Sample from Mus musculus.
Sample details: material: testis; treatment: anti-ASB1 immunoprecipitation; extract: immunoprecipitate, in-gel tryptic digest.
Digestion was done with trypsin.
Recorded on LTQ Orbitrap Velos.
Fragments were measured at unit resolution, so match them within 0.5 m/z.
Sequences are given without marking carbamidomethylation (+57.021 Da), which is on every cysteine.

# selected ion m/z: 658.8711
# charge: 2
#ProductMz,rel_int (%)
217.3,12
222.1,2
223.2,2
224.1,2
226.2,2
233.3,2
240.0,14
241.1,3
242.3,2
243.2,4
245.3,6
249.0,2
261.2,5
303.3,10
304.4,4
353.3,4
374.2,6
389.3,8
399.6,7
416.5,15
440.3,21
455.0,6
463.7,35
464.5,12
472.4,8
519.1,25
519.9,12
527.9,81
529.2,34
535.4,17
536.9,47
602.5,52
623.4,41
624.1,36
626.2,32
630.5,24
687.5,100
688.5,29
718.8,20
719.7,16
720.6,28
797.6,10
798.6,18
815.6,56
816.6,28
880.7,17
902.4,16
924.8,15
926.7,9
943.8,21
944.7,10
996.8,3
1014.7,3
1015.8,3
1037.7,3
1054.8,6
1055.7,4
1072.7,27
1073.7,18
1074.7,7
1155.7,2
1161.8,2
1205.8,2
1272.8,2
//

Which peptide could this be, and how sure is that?
LMEQQGTLLKR [near certain, 99%]

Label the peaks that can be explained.
217.3 → a2
245.3 → b2
303.3 → y2
374.2 → b3
416.5 → y3
472.4 → y8^2
527.9 → y9-H2O^2
529.2 → y4
536.9 → y9^2
602.5 → y10^2
630.5 → y5 or b5
687.5 → y6
688.5 → y6 M+1
797.6 → y7-H2O
798.6 → y7-NH3
815.6 → y7
816.6 → y7 M+1
926.7 → y8-NH3
943.8 → y8
944.7 → y8 M+1
996.8 → b9-H2O
1014.7 → b9
1054.8 → y9-H2O
1072.7 → y9
1073.7 → y9 M+1

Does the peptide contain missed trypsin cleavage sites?
1 altogether: after K10.

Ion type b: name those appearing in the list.
b2, b3 and b9.

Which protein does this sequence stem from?
Outer dense fiber protein 2 (Odf2, A3KGV1), residues 286 to 296; number of other genes with the same peptide: 1.